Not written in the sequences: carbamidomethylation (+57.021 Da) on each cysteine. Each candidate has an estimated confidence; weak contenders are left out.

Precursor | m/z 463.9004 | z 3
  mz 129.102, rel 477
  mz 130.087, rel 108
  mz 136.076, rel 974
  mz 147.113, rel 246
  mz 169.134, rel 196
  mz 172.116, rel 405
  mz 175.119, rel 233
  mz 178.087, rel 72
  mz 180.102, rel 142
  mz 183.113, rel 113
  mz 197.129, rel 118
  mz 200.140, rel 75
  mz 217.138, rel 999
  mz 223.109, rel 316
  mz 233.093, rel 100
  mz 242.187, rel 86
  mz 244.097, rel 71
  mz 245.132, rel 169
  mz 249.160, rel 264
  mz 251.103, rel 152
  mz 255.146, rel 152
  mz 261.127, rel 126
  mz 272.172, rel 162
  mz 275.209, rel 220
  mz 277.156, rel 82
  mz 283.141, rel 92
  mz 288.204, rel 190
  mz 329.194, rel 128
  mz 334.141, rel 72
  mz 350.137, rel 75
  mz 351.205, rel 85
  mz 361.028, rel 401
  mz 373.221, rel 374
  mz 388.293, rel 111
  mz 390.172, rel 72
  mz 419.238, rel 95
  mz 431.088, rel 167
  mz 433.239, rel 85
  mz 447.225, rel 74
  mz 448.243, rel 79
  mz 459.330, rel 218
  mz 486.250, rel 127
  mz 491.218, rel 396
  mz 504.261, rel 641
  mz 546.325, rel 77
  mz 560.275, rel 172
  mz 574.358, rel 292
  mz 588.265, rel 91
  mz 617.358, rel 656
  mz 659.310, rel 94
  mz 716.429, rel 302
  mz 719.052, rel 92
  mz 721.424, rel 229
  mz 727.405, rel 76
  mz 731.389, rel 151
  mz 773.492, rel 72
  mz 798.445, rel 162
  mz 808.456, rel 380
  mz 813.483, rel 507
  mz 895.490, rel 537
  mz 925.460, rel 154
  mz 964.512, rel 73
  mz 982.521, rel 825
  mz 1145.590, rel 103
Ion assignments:
- 175.119: y1
- 272.172: y2
- 373.221: y3
- 504.261: y4
- 731.389: y6
- 261.127: b2
- 390.172: b3
- 491.218: b4
- 659.310: b6
- 255.146: y2-NH3
- 486.250: y4-H2O
- 982.521: y9-H2O
- 197.129: b2-CH4SO
- 283.141: internal PAN
Top candidate: LM[+15.9949]ETPANLMTPR (99%)
Mods: oxidation on M2
Elemental formula: C58H100N16O19S2
Cleavages seen: 8 of 11
Neutral mass: 1388.679 Da
Another precursor seems to contribute: MLYSSSFDALKK, 3+, precursor 463.91. Ions: y1 147.113, b2 245.132, y2 275.209, y3 388.293, y4 459.330, y5 574.358, y6 721.424, y7 808.456, y8 895.490, y10 1145.590

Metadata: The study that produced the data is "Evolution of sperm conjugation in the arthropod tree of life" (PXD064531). Recorded for this sample: organism: Cuerna striata; material: spermatostyles (pooled from several males); extract: SDS-PAGE gel slice, in-gel tryptic digest; fraction: gel slice 3. enzyme=trypsin. Acquisition was done on Orbitrap Fusion Lumos.